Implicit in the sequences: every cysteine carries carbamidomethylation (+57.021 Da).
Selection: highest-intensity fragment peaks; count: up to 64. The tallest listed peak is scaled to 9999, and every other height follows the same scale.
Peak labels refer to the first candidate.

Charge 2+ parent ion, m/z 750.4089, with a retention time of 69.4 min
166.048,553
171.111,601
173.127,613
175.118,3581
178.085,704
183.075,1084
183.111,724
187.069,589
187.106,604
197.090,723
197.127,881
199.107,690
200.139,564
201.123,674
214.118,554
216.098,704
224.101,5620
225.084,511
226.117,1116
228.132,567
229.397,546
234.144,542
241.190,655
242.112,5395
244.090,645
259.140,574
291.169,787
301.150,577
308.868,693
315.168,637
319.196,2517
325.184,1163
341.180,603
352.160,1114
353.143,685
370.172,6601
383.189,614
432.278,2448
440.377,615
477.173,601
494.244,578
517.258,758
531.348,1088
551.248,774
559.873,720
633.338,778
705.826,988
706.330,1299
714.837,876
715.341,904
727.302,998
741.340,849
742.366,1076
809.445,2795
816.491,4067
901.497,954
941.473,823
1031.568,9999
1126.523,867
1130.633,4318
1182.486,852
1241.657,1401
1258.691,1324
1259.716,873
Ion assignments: 171.11 [internal GL]; 187.11 [internal VS]; 200.14 [y2-H2O]; 201.12 [y2-NH3]; 214.12 [a2]; 216.10 [internal SQ]; 224.10 [b2-H2O]; 225.08 [b2-NH3]; 228.13 [internal QV]; 242.11 [b2]; 319.20 [y3]; 352.16 [b3-H2O]; 353.14 [b3-NH3]; 370.17 [b3]; 432.28 [y4]; 531.35 [y5]; 1031.57 [y10]; 1130.63 [y11]; 1241.66 [y12-NH3]; 1258.69 [y12]
Top hit: (ac)-AQQVSQGLDVLTAK (99%)
Calculated mass: 1498.7991 Da; Mass error: +2.7 ppm; Cleavages seen: 6 of 13; Source protein: Vinculin (VCL, P18206); Location: 353-366; Species: Homo sapiens; Measured neutral mass: 1498.803 Da; Order not fixed by the main ion series: A1-Q2, S5-D9, T12-K14

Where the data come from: The sample comes from Homo sapiens. Experimental condition: material: monocyte culture supernatant (secretome); method: SDS-PAGE in-gel digest, nanoLC-MS/MS Q Exactive HCD, label-free. Protease for the digest: trypsin. Fragmentation mode: HCD.